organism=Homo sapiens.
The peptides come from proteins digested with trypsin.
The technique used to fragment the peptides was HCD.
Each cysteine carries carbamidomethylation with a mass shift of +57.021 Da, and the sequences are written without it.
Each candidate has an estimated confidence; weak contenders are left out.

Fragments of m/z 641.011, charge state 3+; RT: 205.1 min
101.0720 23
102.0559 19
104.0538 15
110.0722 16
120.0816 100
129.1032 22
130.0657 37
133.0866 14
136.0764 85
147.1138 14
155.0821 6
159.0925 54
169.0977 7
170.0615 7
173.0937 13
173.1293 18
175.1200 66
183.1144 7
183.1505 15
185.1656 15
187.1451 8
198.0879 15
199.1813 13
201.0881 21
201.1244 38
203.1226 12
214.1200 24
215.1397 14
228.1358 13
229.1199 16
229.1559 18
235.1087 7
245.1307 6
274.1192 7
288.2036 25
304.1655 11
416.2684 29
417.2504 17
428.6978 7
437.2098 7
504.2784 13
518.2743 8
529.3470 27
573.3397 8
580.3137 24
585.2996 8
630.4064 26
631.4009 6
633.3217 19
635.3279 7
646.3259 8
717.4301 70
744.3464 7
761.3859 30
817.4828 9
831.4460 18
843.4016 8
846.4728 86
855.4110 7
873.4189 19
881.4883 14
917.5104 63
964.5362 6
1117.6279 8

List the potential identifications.
1. WSTSTIQSLAESTLQLR, probability 0.99

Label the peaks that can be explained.
y1 = 175.1200; y2 = 288.2036; y3 = 416.2684; y4 = 529.3470; y6 = 717.4301; y7 = 846.4728; y8 = 917.5104; y10 = 1117.6279; b2 = 274.1192; b8-H2O = 873.4189; p-NH3 3+ = 635.3279; immonium Q = 101.0720; immonium E = 102.0559; immonium W = 159.0925

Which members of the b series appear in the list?
b2.

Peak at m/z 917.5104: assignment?
You are looking at y8 at m/z 917.5104, which corresponds to the last 8 residues (AESTLQLR), charge 1+.

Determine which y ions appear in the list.
y1, y2, y3, y4, y6, y7, y8 and y10.

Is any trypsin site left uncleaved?
Missed sites: 0.